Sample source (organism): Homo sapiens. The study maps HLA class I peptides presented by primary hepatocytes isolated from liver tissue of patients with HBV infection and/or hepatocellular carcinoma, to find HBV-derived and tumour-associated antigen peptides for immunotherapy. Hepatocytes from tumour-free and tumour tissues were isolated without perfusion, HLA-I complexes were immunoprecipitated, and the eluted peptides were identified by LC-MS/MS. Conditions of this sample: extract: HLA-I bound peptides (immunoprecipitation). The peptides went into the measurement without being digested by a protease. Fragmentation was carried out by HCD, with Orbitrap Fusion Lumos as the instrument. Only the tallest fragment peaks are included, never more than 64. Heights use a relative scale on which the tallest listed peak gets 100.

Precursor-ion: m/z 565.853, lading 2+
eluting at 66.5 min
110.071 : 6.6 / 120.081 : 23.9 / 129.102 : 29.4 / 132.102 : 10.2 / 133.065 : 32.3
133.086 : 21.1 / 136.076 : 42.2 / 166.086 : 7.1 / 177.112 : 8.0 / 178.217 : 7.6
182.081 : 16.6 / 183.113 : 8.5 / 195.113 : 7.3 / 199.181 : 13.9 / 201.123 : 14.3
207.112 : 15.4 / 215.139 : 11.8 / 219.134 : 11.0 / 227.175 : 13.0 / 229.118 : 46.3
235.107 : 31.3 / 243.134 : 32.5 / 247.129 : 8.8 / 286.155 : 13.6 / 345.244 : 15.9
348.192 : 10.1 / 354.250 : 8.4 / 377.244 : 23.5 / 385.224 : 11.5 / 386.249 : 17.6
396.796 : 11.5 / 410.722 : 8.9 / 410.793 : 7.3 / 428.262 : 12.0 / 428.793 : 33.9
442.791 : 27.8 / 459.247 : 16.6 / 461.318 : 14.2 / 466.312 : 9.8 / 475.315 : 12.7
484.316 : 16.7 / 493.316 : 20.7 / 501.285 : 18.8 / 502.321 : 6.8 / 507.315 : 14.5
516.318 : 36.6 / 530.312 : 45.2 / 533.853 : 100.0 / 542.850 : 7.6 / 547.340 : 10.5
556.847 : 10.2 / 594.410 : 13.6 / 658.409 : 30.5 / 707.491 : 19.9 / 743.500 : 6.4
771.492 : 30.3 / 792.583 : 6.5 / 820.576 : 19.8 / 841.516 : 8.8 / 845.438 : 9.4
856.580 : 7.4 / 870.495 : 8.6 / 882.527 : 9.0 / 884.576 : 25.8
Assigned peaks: 247.129 = y2, 530.312 = b4, 658.409 = b5, 771.492 = b6, 386.249 = b6^2+, 884.576 = b7, 442.791 = b7^2+, 507.315 = b8^2+, 229.118 = y2-H2O, 466.312 = b4-CH4SO, 594.410 = b5-CH4SO, 707.491 = b6-CH4SO, 377.244 = b6-H2O^2+, 820.576 = b7-CH4SO, 502.321 = a4, 743.500 = a6, 856.580 = a7, 533.853 = precursor-CH4SO^2+, 556.847 = precursor-H2O^2+, 484.316 = int. KLLE
Interpretation: RM[Oxidation]LIKLLEV
Match probability: 0.99
Elemental formula: C51H95N13O13S | Intensity explained: 42% | Bond coverage: 5 of 8 | Observed mass: 1129.691 Da